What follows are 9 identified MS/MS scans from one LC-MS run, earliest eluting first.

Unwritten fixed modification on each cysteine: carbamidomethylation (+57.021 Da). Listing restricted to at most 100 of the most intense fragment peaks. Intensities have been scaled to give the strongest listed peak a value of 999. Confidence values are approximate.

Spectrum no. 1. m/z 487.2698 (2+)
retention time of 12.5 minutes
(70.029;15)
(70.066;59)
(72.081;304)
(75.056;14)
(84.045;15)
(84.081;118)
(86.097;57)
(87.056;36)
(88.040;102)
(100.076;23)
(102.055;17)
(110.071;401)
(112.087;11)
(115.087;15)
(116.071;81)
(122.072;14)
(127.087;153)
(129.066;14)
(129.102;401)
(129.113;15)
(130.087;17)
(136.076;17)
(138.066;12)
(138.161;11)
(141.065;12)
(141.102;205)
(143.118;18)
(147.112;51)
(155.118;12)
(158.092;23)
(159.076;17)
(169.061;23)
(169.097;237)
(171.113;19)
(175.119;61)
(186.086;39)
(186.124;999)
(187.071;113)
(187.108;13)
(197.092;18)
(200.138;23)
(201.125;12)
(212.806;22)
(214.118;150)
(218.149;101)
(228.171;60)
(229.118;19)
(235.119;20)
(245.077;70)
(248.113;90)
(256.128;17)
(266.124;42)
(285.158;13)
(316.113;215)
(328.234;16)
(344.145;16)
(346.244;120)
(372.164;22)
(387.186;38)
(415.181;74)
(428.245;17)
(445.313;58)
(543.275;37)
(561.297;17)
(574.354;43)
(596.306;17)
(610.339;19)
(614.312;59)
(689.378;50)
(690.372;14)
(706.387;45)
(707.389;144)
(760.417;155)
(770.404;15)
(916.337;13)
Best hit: NVADEVKAK
Match probability: 0.99
Peak identities:
147.112  y1
218.149  y2
346.244  y3
445.313  y4
574.354  y5
689.378  y6
760.417  y7
214.118  b2
285.158  b3
129.102  y1-H2O
130.087  y1-NH3
200.138  y2-H2O
201.125  y2-NH3
328.234  y3-H2O
197.092  b2-NH3
87.056  a1
186.124  a2
316.113  int(ADE)
344.145  int(DEV)
415.181  int(VADE)
72.081  V immonium
84.045  E-H2O immonium
84.081  K-NH3 immonium
88.040  D immonium
102.055  E immonium

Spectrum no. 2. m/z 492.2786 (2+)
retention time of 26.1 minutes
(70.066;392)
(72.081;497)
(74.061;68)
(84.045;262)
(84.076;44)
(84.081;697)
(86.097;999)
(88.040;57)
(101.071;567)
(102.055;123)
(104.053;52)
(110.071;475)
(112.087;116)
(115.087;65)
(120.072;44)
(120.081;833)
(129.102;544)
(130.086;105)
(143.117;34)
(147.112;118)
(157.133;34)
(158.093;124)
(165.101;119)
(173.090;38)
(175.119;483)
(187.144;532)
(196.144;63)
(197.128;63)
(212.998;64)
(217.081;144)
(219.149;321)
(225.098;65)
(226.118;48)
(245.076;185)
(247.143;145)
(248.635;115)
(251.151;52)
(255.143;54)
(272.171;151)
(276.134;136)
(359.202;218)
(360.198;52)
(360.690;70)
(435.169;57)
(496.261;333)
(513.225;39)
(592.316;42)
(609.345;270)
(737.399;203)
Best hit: VFQIHSPR
Match probability: 0.90
Peak identities:
175.119  y1
272.171  y2
359.202  y3
496.261  y4
248.635  y4²⁺
609.345  y5
737.399  y6
247.143  b2
158.093  y1-NH3
255.143  y2-NH3
592.316  y5-NH3
360.198  y6-H2O²⁺
360.690  y6-NH3²⁺
219.149  a2
225.098  int(HS)
251.151  int(IH)
276.134  int(FQ)
70.066  P immonium
72.081  V immonium
84.045  Q-NH3 immonium
86.097  L/I immonium
101.071  Q immonium
110.071  H immonium
112.087  R-NH3 immonium
120.081  F immonium

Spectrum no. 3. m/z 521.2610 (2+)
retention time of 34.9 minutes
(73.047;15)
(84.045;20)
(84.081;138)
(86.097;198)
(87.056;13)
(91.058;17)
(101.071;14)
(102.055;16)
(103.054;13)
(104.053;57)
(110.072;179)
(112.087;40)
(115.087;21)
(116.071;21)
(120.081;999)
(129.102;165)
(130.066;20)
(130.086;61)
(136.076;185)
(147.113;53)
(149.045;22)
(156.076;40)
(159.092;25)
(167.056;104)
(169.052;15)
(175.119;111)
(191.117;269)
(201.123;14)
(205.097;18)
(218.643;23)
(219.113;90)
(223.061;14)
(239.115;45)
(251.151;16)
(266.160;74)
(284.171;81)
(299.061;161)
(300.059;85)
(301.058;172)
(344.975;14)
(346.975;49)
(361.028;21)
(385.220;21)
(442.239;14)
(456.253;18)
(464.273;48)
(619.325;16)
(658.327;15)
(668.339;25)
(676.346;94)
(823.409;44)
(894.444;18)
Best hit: FAFGYATHK
Match probability: 0.99
Peak identities:
147.113  y1
284.171  y2
385.220  y3
456.253  y4
619.325  y5
676.346  y6
823.409  y7
894.444  y8
219.113  b2
129.102  y1-H2O
130.086  y1-NH3
266.160  y2-H2O
658.327  y6-H2O
191.117  a2
205.097  int(FG)
239.115  int(TH)
84.081  K-NH3 immonium
110.072  H immonium
120.081  F immonium
136.076  Y immonium

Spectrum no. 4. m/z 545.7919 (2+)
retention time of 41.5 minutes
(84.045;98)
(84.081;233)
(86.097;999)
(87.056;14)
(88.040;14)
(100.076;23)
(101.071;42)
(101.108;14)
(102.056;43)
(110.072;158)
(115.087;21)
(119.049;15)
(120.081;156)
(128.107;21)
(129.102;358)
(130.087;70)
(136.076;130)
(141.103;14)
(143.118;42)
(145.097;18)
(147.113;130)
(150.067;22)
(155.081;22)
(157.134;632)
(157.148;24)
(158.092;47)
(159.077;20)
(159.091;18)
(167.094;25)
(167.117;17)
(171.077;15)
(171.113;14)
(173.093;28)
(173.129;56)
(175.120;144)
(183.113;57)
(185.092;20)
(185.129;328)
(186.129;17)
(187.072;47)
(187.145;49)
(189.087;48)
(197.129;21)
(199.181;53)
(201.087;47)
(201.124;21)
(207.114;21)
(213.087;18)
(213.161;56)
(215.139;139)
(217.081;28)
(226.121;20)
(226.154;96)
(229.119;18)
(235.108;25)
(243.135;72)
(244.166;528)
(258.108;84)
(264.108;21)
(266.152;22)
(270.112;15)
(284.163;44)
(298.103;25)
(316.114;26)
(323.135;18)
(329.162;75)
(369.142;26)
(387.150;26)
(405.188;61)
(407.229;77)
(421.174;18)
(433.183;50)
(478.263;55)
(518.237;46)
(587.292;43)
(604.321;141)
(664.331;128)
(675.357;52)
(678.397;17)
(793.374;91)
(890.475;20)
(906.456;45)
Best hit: ALLEGEAYPK
Match probability: 0.99
Peak identities:
147.113  y1
244.166  y2
407.229  y3
478.263  y4
664.331  y6
793.374  y7
906.456  y8
185.129  b2
129.102  y1-H2O
130.087  y1-NH3
226.154  y2-H2O
167.117  b2-H2O
157.134  a2
159.077  int(EG-CO)
173.093  int(EA-CO)
187.072  int(EG)
201.087  int(EA)
207.114  int(AY-CO)
215.139  int(LE-CO)
235.108  int(AY)
243.135  int(LE)
258.108  int(GEA)
298.103  int(EGE-H2O)
316.114  int(EGE)
387.150  int(EGEA)
421.174  int(GEAY)
84.045  E-H2O immonium
84.081  K-NH3 immonium
86.097  L/I immonium
101.108  K immonium
102.056  E immonium
136.076  Y immonium

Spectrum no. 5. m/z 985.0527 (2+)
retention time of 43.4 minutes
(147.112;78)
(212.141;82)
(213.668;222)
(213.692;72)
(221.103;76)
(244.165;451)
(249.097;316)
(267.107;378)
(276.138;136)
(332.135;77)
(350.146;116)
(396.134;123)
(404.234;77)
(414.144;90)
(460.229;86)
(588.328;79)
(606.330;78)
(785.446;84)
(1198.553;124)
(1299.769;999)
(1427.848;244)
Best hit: EHM[Oxidation]KKPVIAYIAGLSAPK
Match probability: 0.90
Peak identities:
147.112  y1
244.165  y2
1299.769  y13
1427.848  y14
267.107  b2
414.144  b3
249.097  b2-H2O
350.146  b3-CH4SO
396.134  b3-H2O
276.138  int(M[Oxidation]K)
404.234  int(M[Oxidation]KK)

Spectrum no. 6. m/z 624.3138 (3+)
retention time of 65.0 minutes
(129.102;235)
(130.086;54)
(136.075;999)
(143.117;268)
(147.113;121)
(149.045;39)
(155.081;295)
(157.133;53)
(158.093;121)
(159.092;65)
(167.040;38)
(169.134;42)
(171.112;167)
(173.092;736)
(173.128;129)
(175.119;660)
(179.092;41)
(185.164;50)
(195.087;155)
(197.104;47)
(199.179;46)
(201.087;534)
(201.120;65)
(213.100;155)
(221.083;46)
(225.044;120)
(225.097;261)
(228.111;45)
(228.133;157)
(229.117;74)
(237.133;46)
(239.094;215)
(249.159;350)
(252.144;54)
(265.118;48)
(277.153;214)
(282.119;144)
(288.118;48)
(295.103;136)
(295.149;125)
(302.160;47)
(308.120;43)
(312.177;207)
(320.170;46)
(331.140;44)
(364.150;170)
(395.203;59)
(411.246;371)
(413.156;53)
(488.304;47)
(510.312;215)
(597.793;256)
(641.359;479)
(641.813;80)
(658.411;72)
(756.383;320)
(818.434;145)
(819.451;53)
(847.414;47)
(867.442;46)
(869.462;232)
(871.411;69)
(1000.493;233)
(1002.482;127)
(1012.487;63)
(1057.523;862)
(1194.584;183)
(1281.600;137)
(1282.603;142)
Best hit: AEYLLSHGMIDMVVHR
Match probability: 0.99
Peak identities:
175.119  y1
312.177  y2
411.246  y3
510.312  y4
641.359  y5
756.383  y6
869.462  y7
1000.493  y8
1057.523  y9
1194.584  y10
597.793  y10²⁺
1281.600  y11
201.087  b2
364.150  b3
1002.482  b9
158.093  y1-NH3
295.149  y2-NH3
173.092  a2
195.087  int(HG)
197.104  int(SH-CO)
225.097  int(SH)
229.117  int(ID)
237.133  int(VH)
249.159  int(YL-CO)
277.153  int(YL)
282.119  int(SHG)
395.203  int(LSHG)
136.075  Y immonium
1282.603  y11 isotope

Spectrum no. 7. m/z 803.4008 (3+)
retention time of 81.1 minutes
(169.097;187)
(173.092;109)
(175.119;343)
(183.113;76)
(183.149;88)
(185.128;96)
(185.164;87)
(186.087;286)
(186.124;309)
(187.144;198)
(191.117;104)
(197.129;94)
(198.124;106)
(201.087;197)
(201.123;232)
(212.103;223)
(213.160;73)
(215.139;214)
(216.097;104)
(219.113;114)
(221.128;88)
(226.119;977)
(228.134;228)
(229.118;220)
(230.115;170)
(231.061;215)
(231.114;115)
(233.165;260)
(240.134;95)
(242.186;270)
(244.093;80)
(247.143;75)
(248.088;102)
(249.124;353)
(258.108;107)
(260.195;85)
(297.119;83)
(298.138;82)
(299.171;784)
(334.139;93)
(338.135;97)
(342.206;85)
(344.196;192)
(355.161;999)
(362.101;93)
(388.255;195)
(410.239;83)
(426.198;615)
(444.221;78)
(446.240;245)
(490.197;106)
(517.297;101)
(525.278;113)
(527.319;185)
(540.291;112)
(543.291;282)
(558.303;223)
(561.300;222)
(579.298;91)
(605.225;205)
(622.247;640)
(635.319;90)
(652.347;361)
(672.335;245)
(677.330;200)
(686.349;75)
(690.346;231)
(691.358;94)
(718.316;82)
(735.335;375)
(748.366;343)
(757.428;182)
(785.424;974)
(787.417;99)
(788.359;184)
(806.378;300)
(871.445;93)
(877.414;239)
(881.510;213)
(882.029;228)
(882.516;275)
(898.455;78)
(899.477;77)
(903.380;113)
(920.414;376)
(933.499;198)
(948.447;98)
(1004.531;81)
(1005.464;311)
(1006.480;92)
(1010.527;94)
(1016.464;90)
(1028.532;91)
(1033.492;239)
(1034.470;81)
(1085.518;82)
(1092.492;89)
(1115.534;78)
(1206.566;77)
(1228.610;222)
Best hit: EFGKVEIPQEAFINALKMDDN
Match probability: 0.99
Peak identities:
248.088  y2
622.247  y5
735.335  y6
806.378  y7
920.414  y8
1033.492  y9
334.139  b3
561.300  b5
690.346  b6
1028.532  b9
579.298  b10²⁺
1228.610  b11
231.061  y2-NH3
605.225  y5-NH3
718.316  y6-NH3
788.359  y7-H2O
903.380  y8-NH3
1016.464  y9-NH3
444.221  b4-H2O
543.291  b5-H2O
672.335  b6-H2O
785.424  b7-H2O
1010.527  b9-H2O
249.124  a2
299.171  int(INA)
355.161  int(PQE)
362.101  int(MDD)
426.198  int(PQEA)
446.240  int(AFIN)
490.197  int(KMDD)
686.349  int(PQEAFI)

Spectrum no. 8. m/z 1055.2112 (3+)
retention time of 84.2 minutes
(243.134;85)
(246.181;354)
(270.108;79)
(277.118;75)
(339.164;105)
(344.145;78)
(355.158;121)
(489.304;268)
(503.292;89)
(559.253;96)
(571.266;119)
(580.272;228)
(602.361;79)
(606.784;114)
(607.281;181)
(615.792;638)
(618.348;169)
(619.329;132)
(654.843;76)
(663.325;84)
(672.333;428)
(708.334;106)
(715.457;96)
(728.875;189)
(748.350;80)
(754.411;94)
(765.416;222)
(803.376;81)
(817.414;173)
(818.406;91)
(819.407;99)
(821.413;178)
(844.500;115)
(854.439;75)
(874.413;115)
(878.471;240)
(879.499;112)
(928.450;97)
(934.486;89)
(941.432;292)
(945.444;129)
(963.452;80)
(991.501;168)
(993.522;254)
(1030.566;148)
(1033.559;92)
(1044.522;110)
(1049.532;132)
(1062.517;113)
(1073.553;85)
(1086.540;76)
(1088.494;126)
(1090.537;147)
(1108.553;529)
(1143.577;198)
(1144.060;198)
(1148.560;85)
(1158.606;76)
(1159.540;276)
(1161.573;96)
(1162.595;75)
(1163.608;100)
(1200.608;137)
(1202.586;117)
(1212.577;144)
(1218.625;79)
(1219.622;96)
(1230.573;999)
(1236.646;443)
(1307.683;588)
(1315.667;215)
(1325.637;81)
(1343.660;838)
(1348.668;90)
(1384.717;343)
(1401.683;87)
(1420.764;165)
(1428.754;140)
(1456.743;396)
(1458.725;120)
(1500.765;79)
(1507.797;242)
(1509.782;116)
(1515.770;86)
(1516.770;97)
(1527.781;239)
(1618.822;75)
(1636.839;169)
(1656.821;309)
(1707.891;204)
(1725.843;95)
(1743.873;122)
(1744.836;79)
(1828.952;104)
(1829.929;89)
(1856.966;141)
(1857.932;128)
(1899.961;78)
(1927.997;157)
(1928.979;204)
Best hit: ELNPSREDFAALLAESLAKDDLFEGSVVK
Match probability: 0.99
Peak identities:
246.181  y2
489.304  y5
618.348  y6
765.416  y7
993.522  y9
1108.553  y10
1236.646  y11
1307.683  y12
1420.764  y13
1507.797  y14
754.411  y14²⁺
1636.839  y15
1707.891  y16
854.439  y16²⁺
243.134  b2
941.432  b8
1088.494  b9
1159.540  b10
580.272  b10²⁺
1230.573  b11
615.792  b11²⁺
1343.660  b12
672.333  b12²⁺
1456.743  b13
728.875  b13²⁺
1527.781  b14
1656.821  b15
1143.577  b21²⁺
1090.537  y10-H2O
1219.622  y11-NH3
1618.822  y15-H2O
339.164  b3-H2O
571.266  b10-H2O²⁺
606.784  b11-H2O²⁺
607.281  b11-NH3²⁺
1325.637  b12-H2O
663.325  b12-H2O²⁺
1509.782  b14-H2O
1725.843  b16-H2O
1401.683  b26-NH3²⁺
1202.586  a11
1315.667  a12
1428.754  a13
1049.532  precursor-NH3³⁺
277.118  int(FE)
344.145  int(DDL)

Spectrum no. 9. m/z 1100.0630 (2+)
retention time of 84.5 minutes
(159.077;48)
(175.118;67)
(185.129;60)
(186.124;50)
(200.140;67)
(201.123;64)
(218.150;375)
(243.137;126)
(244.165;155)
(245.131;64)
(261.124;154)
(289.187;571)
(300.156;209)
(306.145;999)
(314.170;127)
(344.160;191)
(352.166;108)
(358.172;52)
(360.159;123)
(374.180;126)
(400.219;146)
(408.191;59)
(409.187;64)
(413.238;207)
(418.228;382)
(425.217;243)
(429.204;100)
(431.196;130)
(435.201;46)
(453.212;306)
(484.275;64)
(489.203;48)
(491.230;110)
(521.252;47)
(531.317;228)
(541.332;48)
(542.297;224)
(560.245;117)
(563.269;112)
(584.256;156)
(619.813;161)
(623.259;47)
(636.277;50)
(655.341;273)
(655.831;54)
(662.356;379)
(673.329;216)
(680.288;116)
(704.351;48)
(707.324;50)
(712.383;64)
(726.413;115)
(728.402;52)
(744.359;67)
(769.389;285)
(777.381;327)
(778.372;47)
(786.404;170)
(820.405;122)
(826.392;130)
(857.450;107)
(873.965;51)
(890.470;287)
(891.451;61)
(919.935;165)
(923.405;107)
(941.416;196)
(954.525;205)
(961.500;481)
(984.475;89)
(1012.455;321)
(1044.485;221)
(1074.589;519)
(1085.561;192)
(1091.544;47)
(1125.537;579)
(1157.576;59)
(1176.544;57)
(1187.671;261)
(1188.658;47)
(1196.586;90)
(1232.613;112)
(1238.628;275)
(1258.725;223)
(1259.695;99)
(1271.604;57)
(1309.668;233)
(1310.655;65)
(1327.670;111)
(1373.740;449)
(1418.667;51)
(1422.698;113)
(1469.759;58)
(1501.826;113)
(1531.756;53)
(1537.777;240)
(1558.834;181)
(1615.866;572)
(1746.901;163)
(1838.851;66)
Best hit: TGFFMGGKDAILALDMIEAAK
Match probability: 0.99
Peak identities:
218.150  y2
289.187  y3
418.228  y4
531.317  y5
662.356  y6
777.381  y7
890.470  y8
961.500  y9
1074.589  y10
1187.671  y11
1258.725  y12
1373.740  y13
1501.826  y14
1558.834  y15
1615.866  y16
1746.901  y17
873.965  y17²⁺
159.077  b2
306.145  b3
453.212  b4
584.256  b5
826.392  b8
941.416  b9
1012.455  b10
1125.537  b11
563.269  b11²⁺
1238.628  b12
619.813  b12²⁺
1309.668  b13
655.341  b13²⁺
1537.777  b15
769.389  b15²⁺
891.451  b17²⁺
200.140  y2-H2O
201.123  y2-NH3
400.219  y4-H2O
435.201  b4-H2O
623.259  b6-H2O
680.288  b7-H2O
923.405  b9-H2O
425.217  a4
1091.544  precursor-NH3²⁺
185.129  int(AI)
186.124  int(GK)
245.131  int(MI)
300.156  int(DAI)
314.170  int(IEA)
352.166  int(GFF)
358.172  int(GGKD)
360.159  int(LDM)
413.238  int(DAIL)
431.196  int(ALDM)
489.203  int(DMIE)

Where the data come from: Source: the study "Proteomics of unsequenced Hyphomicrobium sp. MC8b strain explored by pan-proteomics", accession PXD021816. The origin of the sample is Hyphomicrobium sp. MC8b. Differential label-free shotgun proteomics of the unsequenced dichloromethane-degrading bacterium Hyphomicrobium sp. MC8b grown with dichloromethane or methanol as sole carbon source (five biological replicates each in the study), searched against a pan-proteome database of 13 Hyphomicrobium genomes. The aim was to identify proteins needed for dichloromethane degradation, notably the DcmA dehalogenase. Experimental condition: strain: MC8b; material: cells; medium: mineral minimal medium; time: exponential phase; genome: PRJEB40967. Proteolytic enzyme: trypsin. Instrument: Q Exactive HF.